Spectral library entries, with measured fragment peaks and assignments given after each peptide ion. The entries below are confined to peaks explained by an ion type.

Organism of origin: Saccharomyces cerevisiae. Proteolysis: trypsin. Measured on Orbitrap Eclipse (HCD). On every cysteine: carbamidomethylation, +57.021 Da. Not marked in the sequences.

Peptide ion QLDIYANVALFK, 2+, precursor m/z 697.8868
  201.123 [129] [LD-CO internal]
  214.154 [360] [a2]
  224.138 [107] [b2-H2O]
  225.123 [119] [b2-NH3]
  229.117 [52] [LD internal]
  233.165 [149] [LF-CO internal]
  242.149 [164] [b2]
  261.159 [166] [LF internal]
  294.181 [237] [y2]
  339.165 [231] [b3-H2O]
  340.150 [188] [b3-NH3]
  357.176 [180] [b3]
  407.263 [132] [y3]
  452.248 [82] [b4-H2O]
  453.235 [111] [b4-NH3]
  478.302 [197] [y4]
  577.367 [98] [y5]
  615.309 [62] [b5-H2O]
  688.881 [508] [precursor-H2O++]
  689.384 [511] [precursor-H2O++ iso1]
  691.411 [208] [y6]
  762.448 [490] [y7]
  800.397 [117] [b7-H2O]
  925.510 [999] [y8]
  970.495 [176] [b9-H2O]
  1038.597 [203] [y9]
  1153.619 [641] [y10]
Match confidence: 99%

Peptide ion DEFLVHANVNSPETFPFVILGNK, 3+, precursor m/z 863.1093
  199.107 [64] [PE-CO internal]
  217.081 [68] [a2]
  217.133 [58] [FP-CO internal]
  227.102 [158] [PE internal]
  245.076 [120] [b2]
  245.128 [81] [FP internal]
  261.156 [44] [y2]
  310.139 [169] [PET-H2O internal]
  318.177 [102] [y3]
  328.150 [120] [PET internal]
  344.196 [117] [PFV internal]
  392.144 [129] [b3]
  422.214 [45] [VHAN internal]
  431.261 [186] [y4]
  444.271 [143] [y8++]
  457.280 [87] [PFVI internal]
  475.220 [40] [PETF internal]
  505.230 [73] [b4]
  517.801 [34] [y9++]
  544.345 [159] [y5]
  570.366 [46] [PFVIL internal]
  604.296 [49] [b5]
  605.286 [54] [b11-NH3++]
  613.794 [65] [b11++]
  643.413 [97] [y6]
  672.371 [43] [y12-H2O++]
  672.873 [55] [y12-H2O++ iso1]
  681.375 [143] [y12++]
  718.329 [28] [b13-NH3++]
  741.359 [101] [b6]
  768.857 [31] [b14-NH3++]
  790.481 [100] [y7]
  812.392 [117] [b7]
  870.507 [43] [y8-NH3]
  887.534 [999] [y8]
  926.437 [170] [b8]
  997.505 [29] [a9]
  1025.504 [244] [b9]
  1034.601 [214] [y9]
  1135.652 [255] [y10]
  1139.548 [224] [b10]
  1198.584 [32] [a11]
  1208.569 [181] [b11-H2O]
  1226.580 [340] [b11]
  1264.688 [90] [y11]
  1361.744 [243] [y12]
  1448.778 [29] [y13]
  1452.677 [42] [b13]
  1535.722 [58] [b14-H2O]
  1553.719 [28] [b14]
  1700.787 [28] [b15]
  1701.797 [34] [b15 iso1]
Match confidence: 99%

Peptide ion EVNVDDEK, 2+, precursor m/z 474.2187
  186.123 [169] [VN-CO internal]
  201.123 [999] [a2]
  211.107 [251] [b2-H2O]
  214.118 [107] [VN internal]
  229.118 [96] [b2]
  258.144 [343] [y2-H2O]
  276.155 [401] [y2]
  325.150 [563] [b3-H2O]
  360.101 [55] [DDE internal]
  373.173 [51] [y3-H2O]
  391.181 [252] [y3]
  444.171 [42] [NVDD internal]
  488.193 [54] [y4-H2O]
  489.184 [42] [y4-NH3]
  506.208 [898] [y4]
  587.262 [42] [y5-H2O]
  605.275 [447] [y5]
  702.292 [262] [y6-NH3]
  719.318 [977] [y6]
Match confidence: 99%